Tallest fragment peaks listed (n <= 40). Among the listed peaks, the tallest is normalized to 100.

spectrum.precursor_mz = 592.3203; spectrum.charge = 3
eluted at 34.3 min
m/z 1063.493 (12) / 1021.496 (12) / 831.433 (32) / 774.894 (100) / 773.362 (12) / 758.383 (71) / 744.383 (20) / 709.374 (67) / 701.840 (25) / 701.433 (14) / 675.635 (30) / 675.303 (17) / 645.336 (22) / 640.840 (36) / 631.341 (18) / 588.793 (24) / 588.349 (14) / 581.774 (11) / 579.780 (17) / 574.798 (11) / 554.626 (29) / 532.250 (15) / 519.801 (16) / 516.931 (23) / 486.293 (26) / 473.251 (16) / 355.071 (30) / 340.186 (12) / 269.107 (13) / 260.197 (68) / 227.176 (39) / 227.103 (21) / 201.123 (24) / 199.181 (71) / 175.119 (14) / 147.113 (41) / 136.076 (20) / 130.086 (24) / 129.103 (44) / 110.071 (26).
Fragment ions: 110.071 (imm(H)); 129.103 (y1-H2O); 130.086 (y1-NH3); 147.113 (y1); 199.181 (a2); 227.103 (internal-PE); 227.176 (b2); 260.197 (y2); 269.107 (internal-MH); 340.186 (internal-LPE); 473.251 (y11+++); 486.293 (y4); 516.931 (y12+++); 554.626 (y13+++); 588.793 (b9++); 640.840 (y10++); 645.336 (b10++); 709.374 (y11++); 758.383 (b12++); 774.894 (y12++); 831.433 (y13++)
Proposed peptide: LLMHHIRDC(cam)LPELK
Estimated confidence: high
Competing matches: n/a
Mods: carbamidomethylation on C9
Chemical formula: C78H131N23O20S2
Calculated monoisotopic mass: 1773.9382 Da
Precursor mass error: +0.5 ppm
Protein's organism: Homo sapiens
Order not shown by the fragments: H5-C9, P11-E12

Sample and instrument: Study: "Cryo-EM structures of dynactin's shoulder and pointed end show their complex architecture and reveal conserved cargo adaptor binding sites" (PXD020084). The sample was prepared from Homo sapiens. Purified dynactin crosslinked with BS3, acetone precipitated, reduced, alkylated, Lys-C/trypsin digested; crosslinks enriched by SCX or peptide SEC fractionation; nanoLC on 50 cm EASY-Spray column, Orbitrap Fusion Lumos data-dependent acquisition. Sample conditions: run type: fraction series; material: purified dynactin complex from brain; treatment: BS3 crosslinking; dose: 1.5 mM BS3; time: 2 hours crosslinking at 4 °C; extract: strong cation exchange crosslink enrichment; fraction: SCX fractions 24-27. The digestion used trypsin. MS used: Orbitrap Fusion Lumos.